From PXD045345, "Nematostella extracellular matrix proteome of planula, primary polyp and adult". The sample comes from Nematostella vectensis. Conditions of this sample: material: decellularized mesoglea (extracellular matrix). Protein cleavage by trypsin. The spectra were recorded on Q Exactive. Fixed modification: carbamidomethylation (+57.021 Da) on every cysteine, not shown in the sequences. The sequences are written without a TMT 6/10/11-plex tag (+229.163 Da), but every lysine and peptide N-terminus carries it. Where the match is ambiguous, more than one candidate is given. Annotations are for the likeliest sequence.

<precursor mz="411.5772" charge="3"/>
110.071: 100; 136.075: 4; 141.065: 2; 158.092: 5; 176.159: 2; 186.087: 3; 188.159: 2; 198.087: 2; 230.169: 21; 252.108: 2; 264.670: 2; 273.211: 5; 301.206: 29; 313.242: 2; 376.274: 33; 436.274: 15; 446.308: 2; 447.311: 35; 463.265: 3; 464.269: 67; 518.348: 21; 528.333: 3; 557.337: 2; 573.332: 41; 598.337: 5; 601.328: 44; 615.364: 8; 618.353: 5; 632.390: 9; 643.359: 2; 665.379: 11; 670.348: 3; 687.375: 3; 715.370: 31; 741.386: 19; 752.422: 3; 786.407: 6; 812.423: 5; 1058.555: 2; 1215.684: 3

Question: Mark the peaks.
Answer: [(110.07, "immonium H"), (136.08, "immonium Y"), (158.09, "int(NA-CO)"), (186.09, "int(NA)"), (230.17, "tag ion"), (252.11, "int(HN)"), (273.21, "a1"), (301.21, "b1"), (376.27, "y1"), (436.27, "a2"), (447.31, "y2"), (464.27, "b2"), (518.35, "y3"), (573.33, "a3"), (601.33, "b3"), (615.36, "y4-NH3"), (632.39, "y4"), (687.38, "a4"), (715.37, "b4"), (752.42, "y5-NH3"), (786.41, "b5")]

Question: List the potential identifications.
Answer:
1. AYHNAAK 0.99

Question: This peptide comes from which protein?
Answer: Protein kinase C and casein kinase substrate in neurons protein 1 (NEMVEDRAFT_v1g229120, A7S0K6), residues 160 to 166.

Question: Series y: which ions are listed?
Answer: y1, y2, y3 and y4.

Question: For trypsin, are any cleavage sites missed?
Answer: No.

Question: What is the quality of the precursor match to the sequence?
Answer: Calc. m/z 411.5766, error +1.5 ppm.